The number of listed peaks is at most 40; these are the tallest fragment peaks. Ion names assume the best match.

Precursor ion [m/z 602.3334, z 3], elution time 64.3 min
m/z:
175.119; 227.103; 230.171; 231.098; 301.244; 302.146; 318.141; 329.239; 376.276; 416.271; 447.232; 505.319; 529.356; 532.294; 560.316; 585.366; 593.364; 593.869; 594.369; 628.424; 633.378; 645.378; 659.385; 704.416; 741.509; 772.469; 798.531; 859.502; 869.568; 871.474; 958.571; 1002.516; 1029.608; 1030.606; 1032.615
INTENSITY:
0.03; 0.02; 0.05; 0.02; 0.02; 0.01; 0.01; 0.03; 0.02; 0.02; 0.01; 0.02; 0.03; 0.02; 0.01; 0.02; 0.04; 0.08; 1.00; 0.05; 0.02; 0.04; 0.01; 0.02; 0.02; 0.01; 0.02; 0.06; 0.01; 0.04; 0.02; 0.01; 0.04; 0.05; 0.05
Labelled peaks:
mz,ion
376.276,y1
505.319,y2
633.378,y3
704.416,y4
532.294,b4
645.378,b5
871.474,b7
1002.516,b8
230.171,cleaved tag
Possible identities:
1. [TMT6plex]-AGSSLPEMVAQEK[TMT6plex]	0.90
Monoisotopic mass: 1803.9806 Da | Cleavages seen: 8 of 12 | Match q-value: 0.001

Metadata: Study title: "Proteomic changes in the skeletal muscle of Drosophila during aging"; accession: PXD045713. Origin (species): Drosophila melanogaster. Sample conditions: run type: fraction series; strain: w1118; material: thorax (skeletal muscle), male; mixed conditions: age 1 week and 8 weeks; fraction: 15. Digestion: trypsin. MS instrument: Orbitrap Fusion | fragmentation: HCD.